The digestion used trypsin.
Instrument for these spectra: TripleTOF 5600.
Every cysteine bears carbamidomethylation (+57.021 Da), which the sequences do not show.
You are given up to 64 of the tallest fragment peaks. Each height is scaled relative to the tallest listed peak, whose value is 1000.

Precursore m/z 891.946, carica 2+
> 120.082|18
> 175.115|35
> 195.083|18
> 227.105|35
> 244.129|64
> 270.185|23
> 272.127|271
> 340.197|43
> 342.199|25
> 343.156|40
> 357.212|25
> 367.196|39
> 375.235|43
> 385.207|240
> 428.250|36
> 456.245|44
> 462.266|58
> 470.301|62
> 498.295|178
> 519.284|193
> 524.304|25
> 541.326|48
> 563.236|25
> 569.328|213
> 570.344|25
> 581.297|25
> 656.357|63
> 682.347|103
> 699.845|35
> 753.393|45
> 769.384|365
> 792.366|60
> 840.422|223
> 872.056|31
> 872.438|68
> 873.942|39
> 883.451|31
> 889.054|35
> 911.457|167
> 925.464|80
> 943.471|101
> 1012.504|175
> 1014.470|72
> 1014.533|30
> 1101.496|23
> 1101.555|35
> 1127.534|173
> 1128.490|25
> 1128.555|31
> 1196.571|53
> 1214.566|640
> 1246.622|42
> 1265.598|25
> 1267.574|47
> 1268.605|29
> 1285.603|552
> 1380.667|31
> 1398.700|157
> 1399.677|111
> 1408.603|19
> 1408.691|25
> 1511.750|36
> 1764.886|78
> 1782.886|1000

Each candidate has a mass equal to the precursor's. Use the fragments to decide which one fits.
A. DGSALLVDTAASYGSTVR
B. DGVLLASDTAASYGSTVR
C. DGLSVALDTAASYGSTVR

The answer is DGVLLASDTAASYGSTVR, option B. Ion types: b and y; matched: 13 for A, 22 for B and 13 for C.

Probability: 99%
Identified fragments:
y3 375.235
y4 462.266
y5 519.284
y6 682.347
y7 769.384
y8 840.422
y9 911.457
y10 1012.504
y11 1127.534
y12 1214.566
y13 1285.603
y14 1398.700
y14(2+) 699.845
y15 1511.750
b3 272.127
b4 385.207
b5 498.295
b6 569.328
b7 656.357
b9 872.438
b10 943.471
b12 1101.555
y12-18 1196.571
y13-18 1267.574
y14-18 1380.667
b4-18 367.196
b10-18 925.464
a3 244.129
a4 357.212
p 1782.886